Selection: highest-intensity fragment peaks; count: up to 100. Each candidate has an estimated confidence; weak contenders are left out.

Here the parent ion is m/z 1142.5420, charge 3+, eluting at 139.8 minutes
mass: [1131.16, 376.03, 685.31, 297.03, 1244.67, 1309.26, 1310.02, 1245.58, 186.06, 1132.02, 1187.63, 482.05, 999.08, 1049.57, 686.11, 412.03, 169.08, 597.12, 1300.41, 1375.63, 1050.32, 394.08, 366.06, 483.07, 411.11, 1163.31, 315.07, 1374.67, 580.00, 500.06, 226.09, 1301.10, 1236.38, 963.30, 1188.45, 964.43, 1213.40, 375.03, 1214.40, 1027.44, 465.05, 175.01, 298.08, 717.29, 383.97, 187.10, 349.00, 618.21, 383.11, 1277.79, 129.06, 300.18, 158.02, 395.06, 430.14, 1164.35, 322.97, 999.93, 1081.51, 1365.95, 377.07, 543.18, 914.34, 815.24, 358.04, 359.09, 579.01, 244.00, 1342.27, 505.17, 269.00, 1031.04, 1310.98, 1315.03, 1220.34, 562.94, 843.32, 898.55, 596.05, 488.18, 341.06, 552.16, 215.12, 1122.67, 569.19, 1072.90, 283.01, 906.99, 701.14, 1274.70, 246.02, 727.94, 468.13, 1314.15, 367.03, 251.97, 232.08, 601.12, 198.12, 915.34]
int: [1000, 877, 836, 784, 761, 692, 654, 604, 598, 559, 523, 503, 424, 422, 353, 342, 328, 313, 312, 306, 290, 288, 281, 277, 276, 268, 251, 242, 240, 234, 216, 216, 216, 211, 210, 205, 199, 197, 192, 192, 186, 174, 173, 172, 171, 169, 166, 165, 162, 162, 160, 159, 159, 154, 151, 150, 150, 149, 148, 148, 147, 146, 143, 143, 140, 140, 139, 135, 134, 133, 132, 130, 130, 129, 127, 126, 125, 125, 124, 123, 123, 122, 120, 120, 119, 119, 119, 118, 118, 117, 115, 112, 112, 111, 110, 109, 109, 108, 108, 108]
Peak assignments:
175.01 y1 +R
232.08 y2 +G
376.03 y4 +GS
505.17 y5 +E
618.21 y6 +L
1277.79 y12
1031.04 y19 2+
1081.51 y20 2+ +T
1163.31 y21 2+ +Y
315.07 b3 +EGQ
500.06 b5 +NA
488.18 y5-NH3
169.08 b2-H2O
297.03 b3-H2O
411.11 b4-H2O
215.12 y2-NH3 or b4 2+
377.07 y4 13C
Hits:
1. EGQNANMENLYTALQSIDRGEIVNM[Oxidation]LEGSGR, 0.99
Formula: C140H229N43O53S2; Monoisotopic mass: 3424.5987 Da; Error: +1.6 ppm; Share of listed intensity explained: 18%; Bonds covered: 11 of 30; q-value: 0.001; Protein: Ankyrin-1 (ANK1, P16157); Order not shown by the fragments: E1-Q3, N4-A5, N6-L10, A13-R19, G20-M25, G28-S29

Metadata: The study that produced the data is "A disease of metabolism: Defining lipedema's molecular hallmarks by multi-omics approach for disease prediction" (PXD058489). Organism: Homo sapiens. The sample: run type: fraction series; material: subcutaneous adipose tissue; fraction: gel slice 1. Enzymatic digestion was performed using trypsin. Instrument: Orbitrap Fusion Lumos. Low-resolution MS/MS; allow 0.5 m/z on fragment masses.